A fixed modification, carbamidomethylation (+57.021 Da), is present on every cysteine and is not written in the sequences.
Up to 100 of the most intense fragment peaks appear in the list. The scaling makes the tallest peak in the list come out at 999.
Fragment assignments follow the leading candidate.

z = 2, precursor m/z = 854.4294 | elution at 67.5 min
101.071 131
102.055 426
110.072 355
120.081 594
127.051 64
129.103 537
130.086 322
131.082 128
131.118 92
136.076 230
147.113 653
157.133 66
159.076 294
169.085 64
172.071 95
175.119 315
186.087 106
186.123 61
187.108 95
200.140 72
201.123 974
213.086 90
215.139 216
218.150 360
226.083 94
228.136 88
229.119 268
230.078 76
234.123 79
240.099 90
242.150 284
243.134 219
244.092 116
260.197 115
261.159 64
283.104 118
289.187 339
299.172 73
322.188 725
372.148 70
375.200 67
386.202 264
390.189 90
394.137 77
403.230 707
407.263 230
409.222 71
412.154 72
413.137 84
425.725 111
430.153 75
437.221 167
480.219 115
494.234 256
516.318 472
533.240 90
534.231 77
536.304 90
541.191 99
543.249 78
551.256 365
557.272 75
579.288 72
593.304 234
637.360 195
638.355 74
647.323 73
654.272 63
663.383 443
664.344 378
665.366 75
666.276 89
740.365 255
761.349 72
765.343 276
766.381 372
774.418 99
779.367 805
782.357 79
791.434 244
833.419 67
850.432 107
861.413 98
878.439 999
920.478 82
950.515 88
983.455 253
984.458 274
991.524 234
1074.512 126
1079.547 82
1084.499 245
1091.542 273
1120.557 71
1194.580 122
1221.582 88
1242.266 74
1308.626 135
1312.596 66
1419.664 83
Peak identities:
147.113  y1
120.081  Imm-F
129.103  y1-H2O
102.055  Imm-E
766.381  y13-H2O(2+)
130.086  y1-NH3
159.076  b2
407.263  y3
637.360  y5
1308.626  y11
101.071  Imm-Q
131.082  a2
1194.580  y10
260.197  y2
536.304  y4
950.515  y8
1419.664  y12-NH3
1079.547  y9
Candidate: SAIQNDEAIETEFIK
Conf.: 99%
Modified residues: none
Formula: C74H118N18O28
Theoretical neutral mass: 1706.8363 Da
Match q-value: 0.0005
Protein match: Mg-protoporphyrin IX chelatase (chlI, A0A6B9XTZ5)
Measured neutral mass: 1706.844 Da
Residues whose order the peaks leave open: S1-A2, I3-Q4, A8-E10

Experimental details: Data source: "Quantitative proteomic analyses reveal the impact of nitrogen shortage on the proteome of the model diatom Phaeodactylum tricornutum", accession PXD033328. The sample derives from Phaeodactylum tricornutum. Sample details: strain: Pt1 CCMP2561; material: cells; time: 7 days. enzyme=trypsin. Note that the data were acquired on Q Exactive HF with HCD fragmentation.